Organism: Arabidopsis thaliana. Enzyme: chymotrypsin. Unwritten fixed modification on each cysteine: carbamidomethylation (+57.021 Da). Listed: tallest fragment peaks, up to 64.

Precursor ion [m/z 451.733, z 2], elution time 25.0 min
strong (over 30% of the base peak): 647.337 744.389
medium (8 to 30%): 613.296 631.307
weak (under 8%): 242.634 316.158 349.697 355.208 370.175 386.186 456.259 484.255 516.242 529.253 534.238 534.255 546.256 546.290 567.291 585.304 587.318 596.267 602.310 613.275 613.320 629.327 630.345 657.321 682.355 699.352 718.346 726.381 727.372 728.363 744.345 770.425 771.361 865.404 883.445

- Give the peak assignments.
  [(744.39, "y6"), (647.34, "y5"), (613.30, "int(PTREE)"), (546.29, "y4"), (629.33, "y5-H2O"), (355.21, "int(PTR)"), (726.38, "y6-H2O"), (516.24, "int(TREE)"), (771.36, "b7"), (484.26, "int(PTRE)"), (456.26, "int(TPTR)"), (386.19, "b7++")]

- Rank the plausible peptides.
  GTPTREEI (confidence 0.99)

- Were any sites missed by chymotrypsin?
  No.

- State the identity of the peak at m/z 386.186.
  m/z 386.186 is due to b7++, that is, the first 7 residues (GTPTREE), charge 2+.